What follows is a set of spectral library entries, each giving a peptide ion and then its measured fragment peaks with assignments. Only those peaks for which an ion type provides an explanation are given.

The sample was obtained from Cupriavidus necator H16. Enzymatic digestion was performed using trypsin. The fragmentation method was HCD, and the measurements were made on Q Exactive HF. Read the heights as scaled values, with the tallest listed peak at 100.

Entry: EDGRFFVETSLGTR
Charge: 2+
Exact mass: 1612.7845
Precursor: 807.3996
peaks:
Ion at 120.081, int. 5 F immonium
Ion at 175.119, int. 6 y1
Ion at 258.145, int. 5 int. SLG
Ion at 316.163, int. 3 y3-NH3
Ion at 458.200, int. 4 b4
Ion at 634.353, int. 7 y6
Ion at 685.365, int. 100 y12(2+)
Ion at 742.879, int. 8 y13(2+)
Ion at 763.397, int. 5 y7
Ion at 798.394, int. 27 p-H2O(2+)
Ion at 862.463, int. 3 y8
Ion at 980.446, int. 4 b8
Ion at 1009.533, int. 4 y9
Ion at 1156.604, int. 7 y10
Probability: 99%

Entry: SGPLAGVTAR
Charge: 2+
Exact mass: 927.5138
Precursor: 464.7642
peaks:
Ion at 70.066, int. 34 P immonium
Ion at 72.082, int. 43 V immonium
Ion at 74.061, int. 10 T immonium
Ion at 86.097, int. 100 L/I immonium
Ion at 155.082, int. 4 int. GP
Ion at 175.119, int. 12 y1
Ion at 183.149, int. 14 int. PL-CO
Ion at 211.145, int. 6 int. PL
Ion at 242.113, int. 13 b3
Ion at 242.150, int. 5 int. LAG
Ion at 392.738, int. 14 y8(2+)
Ion at 503.294, int. 28 y5
Ion at 574.331, int. 37 y6
Ion at 687.417, int. 6 y7
Probability: 99%

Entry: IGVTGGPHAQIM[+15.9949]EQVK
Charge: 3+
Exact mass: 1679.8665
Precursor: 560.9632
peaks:
Ion at 129.102, int. 17 y1-H2O
Ion at 130.086, int. 11 y1-NH3
Ion at 143.118, int. 9 a2
Ion at 147.113, int. 21 y1
Ion at 171.113, int. 48 b2
Ion at 173.129, int. 5 int. VT-CO
Ion at 201.123, int. 7 int. VT
Ion at 246.181, int. 13 y2
Ion at 258.145, int. 6 int. GVT
Ion at 270.181, int. 7 b3
Ion at 374.240, int. 6 y3
Ion at 503.284, int. 6 y4
Ion at 566.811, int. 5 y10-CH4SO(2+)
Ion at 586.321, int. 5 y5-CH4SO
Ion at 595.320, int. 9 y11-CH4SO(2+)
Ion at 598.809, int. 13 y10(2+)
Ion at 623.831, int. 16 y12-CH4SO(2+)
Ion at 627.321, int. 8 y11(2+)
Ion at 650.317, int. 9 y5
Ion at 655.831, int. 39 y12(2+)
Ion at 674.355, int. 43 y13-CH4SO(2+)
Ion at 697.347, int. 8 y13-H2O(2+)
Ion at 697.847, int. 8 y13-NH3(2+)
Ion at 706.354, int. 85 y13(2+)
Ion at 723.890, int. 12 y14-CH4SO(2+)
Ion at 752.400, int. 44 y15-CH4SO(2+)
Ion at 755.888, int. 24 y14(2+)
Ion at 763.401, int. 7 y6
Ion at 775.395, int. 6 y15-H2O(2+)
Ion at 775.893, int. 10 y15-NH3(2+)
Ion at 784.400, int. 100 y15(2+)
Ion at 891.464, int. 9 y7
Ion at 898.498, int. 7 y8-CH4SO
Ion at 918.481, int. 5 b10
Ion at 962.498, int. 12 y8
Probability: 99%

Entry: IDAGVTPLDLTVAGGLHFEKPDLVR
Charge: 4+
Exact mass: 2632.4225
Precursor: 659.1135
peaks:
Ion at 183.149, int. 13 int. PL-CO
Ion at 187.071, int. 11 int. DA
Ion at 201.124, int. 33 a2
Ion at 211.144, int. 9 int. PL
Ion at 215.139, int. 17 int. LT
Ion at 228.135, int. 9 int. AGV
Ion at 229.118, int. 46 b2
Ion at 244.093, int. 18 int. DAG
Ion at 258.145, int. 8 int. EK
Ion at 300.155, int. 16 b3
Ion at 326.171, int. 29 int. PLD
Ion at 329.182, int. 10 a4
Ion at 343.161, int. 19 int. DAGV
Ion at 357.177, int. 9 b4
Ion at 387.271, int. 19 y3
Ion at 427.220, int. 19 int. TPLD
Ion at 439.256, int. 9 int. PLDL
Ion at 456.246, int. 13 b5
Ion at 539.282, int. 15 b6-H2O
Ion at 540.299, int. 9 int. PLDLT
Ion at 557.291, int. 11 b6
Ion at 570.812, int. 20 y9(2+)
Ion at 599.351, int. 21 y5
Ion at 655.864, int. 8 y11(2+)
Ion at 684.376, int. 50 y12(2+)
Ion at 693.053, int. 24 y19(3+)
Ion at 719.894, int. 100 y13(2+)
Ion at 726.735, int. 15 y20(3+)
Ion at 727.449, int. 9 y6
Ion at 769.428, int. 55 y14(2+)
Ion at 819.952, int. 58 y15(2+)
Ion at 856.490, int. 14 y7
Ion at 876.494, int. 23 y16(2+)
Ion at 882.457, int. 11 b9
Ion at 934.008, int. 38 y17(2+)
Ion at 990.550, int. 20 y18(2+)
Ion at 1003.557, int. 24 y8
Ion at 1039.077, int. 40 y19(2+)
Ion at 1078.579, int. 8 b11-H2O
Ion at 1089.600, int. 12 y20(2+)
Ion at 1140.619, int. 12 y9
Ion at 1438.781, int. 8 y13
Probability: 99%